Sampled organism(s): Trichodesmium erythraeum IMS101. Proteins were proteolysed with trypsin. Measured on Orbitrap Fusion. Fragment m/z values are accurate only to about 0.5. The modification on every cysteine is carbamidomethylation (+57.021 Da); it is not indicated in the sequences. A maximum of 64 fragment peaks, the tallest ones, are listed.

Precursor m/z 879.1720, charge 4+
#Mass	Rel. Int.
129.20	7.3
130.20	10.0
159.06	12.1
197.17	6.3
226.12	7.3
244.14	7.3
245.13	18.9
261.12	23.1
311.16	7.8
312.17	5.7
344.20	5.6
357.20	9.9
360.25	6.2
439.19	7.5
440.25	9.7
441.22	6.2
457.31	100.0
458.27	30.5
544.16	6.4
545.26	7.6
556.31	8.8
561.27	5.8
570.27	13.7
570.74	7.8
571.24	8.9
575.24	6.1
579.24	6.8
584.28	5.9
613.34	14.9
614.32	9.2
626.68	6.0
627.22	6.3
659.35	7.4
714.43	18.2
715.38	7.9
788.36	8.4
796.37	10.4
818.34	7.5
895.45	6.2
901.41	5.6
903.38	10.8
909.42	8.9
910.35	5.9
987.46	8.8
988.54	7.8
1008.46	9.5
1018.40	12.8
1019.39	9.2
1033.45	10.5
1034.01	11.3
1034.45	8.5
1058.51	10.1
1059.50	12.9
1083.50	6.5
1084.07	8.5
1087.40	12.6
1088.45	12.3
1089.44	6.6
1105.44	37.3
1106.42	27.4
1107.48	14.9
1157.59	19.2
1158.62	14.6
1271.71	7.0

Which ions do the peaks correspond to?
261.12 y2, 360.25 y3, 457.31 y4, 556.31 y5, 613.34 y6, 714.43 y7, 987.46 y9, 1058.51 y10, 1157.59 y11, 579.24 y11^2, 796.37 y15^2, 1034.01 y19^2, 1083.50 y20^2, 357.20 b3, 545.26 b5, 659.35 b6, 788.36 b7, 903.38 b8, 1105.44 b10, 244.14 y2-NH3, 439.19 y4-H2O, 440.25 y4-NH3, 1087.40 b10-H2O, 895.45 b16-H2O^2, 909.42 y17-H2O^2 or y25^3, 1018.40 b9 or b18^2, 159.06 imm. W, 458.27 y4 13C, 715.38 y7 13C, 1106.42 b10 13C, 1158.62 y11 13C

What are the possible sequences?
- KLDSTNEDDSPM[+15.9949]VTEEDIAHIVASWTGVPVNK (near certain)

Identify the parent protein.
ATPase AAA-2 (Tery_2437, Q112C2), residues 460 to 491.